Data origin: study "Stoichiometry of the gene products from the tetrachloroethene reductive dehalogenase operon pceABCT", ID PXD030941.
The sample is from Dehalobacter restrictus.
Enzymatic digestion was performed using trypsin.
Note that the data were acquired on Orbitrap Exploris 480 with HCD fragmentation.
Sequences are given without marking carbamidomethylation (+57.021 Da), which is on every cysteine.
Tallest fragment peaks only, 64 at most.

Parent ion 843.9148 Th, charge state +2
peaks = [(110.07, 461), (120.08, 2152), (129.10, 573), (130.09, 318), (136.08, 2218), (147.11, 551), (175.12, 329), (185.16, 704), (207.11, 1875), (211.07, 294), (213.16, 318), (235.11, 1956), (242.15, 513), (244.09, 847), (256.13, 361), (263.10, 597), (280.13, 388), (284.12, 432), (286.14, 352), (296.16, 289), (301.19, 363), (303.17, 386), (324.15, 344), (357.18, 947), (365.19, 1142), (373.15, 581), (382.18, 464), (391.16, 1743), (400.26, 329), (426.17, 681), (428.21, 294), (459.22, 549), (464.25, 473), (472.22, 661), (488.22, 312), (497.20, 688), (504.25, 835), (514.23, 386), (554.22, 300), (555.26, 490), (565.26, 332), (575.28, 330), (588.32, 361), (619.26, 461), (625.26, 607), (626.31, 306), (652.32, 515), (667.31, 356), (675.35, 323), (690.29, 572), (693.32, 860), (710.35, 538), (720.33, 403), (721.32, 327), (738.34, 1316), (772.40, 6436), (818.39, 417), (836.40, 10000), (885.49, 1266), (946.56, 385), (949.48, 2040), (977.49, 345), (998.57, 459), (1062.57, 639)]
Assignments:
y1 +K: 147.11
y3 +M(+15.99)A: 365.19
y4 +V: 464.25
y6 +GM: 652.32
y8 +PS: 836.40
y9 +I: 949.48
y10 +L: 1062.57
b2 +AY: 235.11
b3 +F: 382.18
b4 +D: 497.20
b5 +Q: 625.26
b6 +L: 738.34
y1-H2O: 129.10
y1-NH3: 130.09
y3-CH4SO: 301.19
y4-CH4SO: 400.26
y6-CH4SO: 588.32
y8-CH4SO: 772.40
y8-H2O: 818.39
y9-CH4SO: 885.49
y10-CH4SO: 998.57
b6-H2O: 720.33
b6-NH3: 721.32
a2: 207.11
a6: 710.35
internal-QL: 242.15
internal-DQ: 244.09
internal-FD: 263.10
internal-DQL: 357.18
internal-PSGM: 373.15
internal-FDQ: 391.16
internal-YFD: 426.17
internal-PSGMV: 472.22
internal-FDQL: 504.25
internal-YFDQ: 554.22
internal-PSGMVM(+15.99): 619.26
immonium F: 120.08
immonium Y: 136.08
Match: AYFDQLIPSGMVM(+15.99)AK, 0.99
Elemental formula: C76H119N17O22S2
Calculated mass: 1685.8157 Da
Mass error: -0.4 ppm
Cleavages seen: 10 of 14
Protein match: 2-hydroxyacyl-CoA dehydratase (GQ588_12615, A0A857DJ96)
Protein positions: 7-21
Neutral mass: 1685.815 Da
Cleavage: one end was not made by the enzyme
Stretches of unproven order: A1-Y2, P8-S9, G10-M11, M13-A14